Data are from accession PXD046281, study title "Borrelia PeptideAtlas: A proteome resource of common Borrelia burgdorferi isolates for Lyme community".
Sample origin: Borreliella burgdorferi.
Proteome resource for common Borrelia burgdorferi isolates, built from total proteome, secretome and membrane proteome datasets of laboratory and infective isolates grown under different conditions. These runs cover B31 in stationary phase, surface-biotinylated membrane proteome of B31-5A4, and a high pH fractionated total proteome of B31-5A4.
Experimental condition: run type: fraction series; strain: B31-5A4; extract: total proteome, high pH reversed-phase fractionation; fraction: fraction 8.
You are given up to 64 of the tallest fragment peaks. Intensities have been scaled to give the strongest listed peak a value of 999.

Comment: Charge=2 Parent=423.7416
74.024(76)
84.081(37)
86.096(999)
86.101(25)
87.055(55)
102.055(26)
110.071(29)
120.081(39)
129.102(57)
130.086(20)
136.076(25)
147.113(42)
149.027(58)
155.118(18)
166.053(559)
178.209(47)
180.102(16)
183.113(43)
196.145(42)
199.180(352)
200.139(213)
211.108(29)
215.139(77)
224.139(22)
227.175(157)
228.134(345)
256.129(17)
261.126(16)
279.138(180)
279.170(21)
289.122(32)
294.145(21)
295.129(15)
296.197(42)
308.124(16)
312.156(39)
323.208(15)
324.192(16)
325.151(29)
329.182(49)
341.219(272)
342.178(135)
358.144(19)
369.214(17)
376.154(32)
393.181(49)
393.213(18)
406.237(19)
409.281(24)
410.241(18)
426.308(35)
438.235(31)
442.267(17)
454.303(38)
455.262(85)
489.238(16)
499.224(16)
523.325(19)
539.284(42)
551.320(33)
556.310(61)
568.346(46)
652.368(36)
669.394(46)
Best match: ILNINLM(ox)
Est. probability: 99%
Intensity explained: 78% | Cleavages seen: 5 of 6 | Neutral mass: 845.469 Da
Identified fragments:
86.096  immonium L/I
166.053  y1
199.180  a2
228.134  LN internal
341.219  b3
200.139  LN-CO internal
279.138  y2
227.175  b2
342.178  NIN internal
455.262  LNIN internal
215.139  y2-CH4SO
556.310  y5-CH4SO
87.055  immonium N
329.182  y3-CH4SO
393.181  y3
568.346  b5
669.394  y6-CH4SO
454.303  b4
426.308  a4
551.320  b5-NH3
376.154  y3-NH3
102.055  y1-CH4SO
442.267  y4-CH4SO
261.126  y2-H2O
489.238  y4-NH3
324.192  b3-NH3
323.208  b3-H2O